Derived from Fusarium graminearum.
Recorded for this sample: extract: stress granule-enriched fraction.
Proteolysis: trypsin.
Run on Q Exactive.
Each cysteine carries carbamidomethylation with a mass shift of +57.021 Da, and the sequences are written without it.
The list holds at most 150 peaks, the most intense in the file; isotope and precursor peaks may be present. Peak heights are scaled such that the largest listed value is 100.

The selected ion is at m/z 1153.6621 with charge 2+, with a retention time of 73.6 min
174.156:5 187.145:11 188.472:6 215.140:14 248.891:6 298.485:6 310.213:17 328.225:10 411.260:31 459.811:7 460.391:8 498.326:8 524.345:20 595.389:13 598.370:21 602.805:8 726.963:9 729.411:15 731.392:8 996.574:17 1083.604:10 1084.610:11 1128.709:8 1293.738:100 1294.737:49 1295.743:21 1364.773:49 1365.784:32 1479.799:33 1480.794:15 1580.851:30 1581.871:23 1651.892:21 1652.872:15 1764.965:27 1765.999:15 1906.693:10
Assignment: TLLTILATDAPISPAVMPNVLR
Confidence: 0.99
Not ruled out: nothing close
Molecular formula: C104H180N26O30S | Calculated mass: 2305.3079 Da | Precursor mass error: +0.7 ppm | Backbone bonds with an ion: 12 of 21 | Precursor neutral mass: 2305.310 Da
Labelled peaks:
* 598.370 = y5
* 729.411 = y6 +M
* 996.574 = y9 +PAV
* 1083.604 = y10 +S
* 1293.738 = y12 +PI
* 1364.773 = y13 +A
* 1479.799 = y14 +D
* 1580.851 = y15 +T
* 1651.892 = y16 +A
* 1764.965 = y17 +L
* 215.140 = b2 +TL
* 328.225 = b3 +L
* 310.213 = b3-H2O
* 411.260 = b4-H2O
* 524.345 = b5-H2O
* 187.145 = a2
* 1084.610 = y10 isotope
* 1294.737 = y12 isotope
* 1295.743 = y12 2nd isotope
* 1365.784 = y13 isotope
* 1480.794 = y14 isotope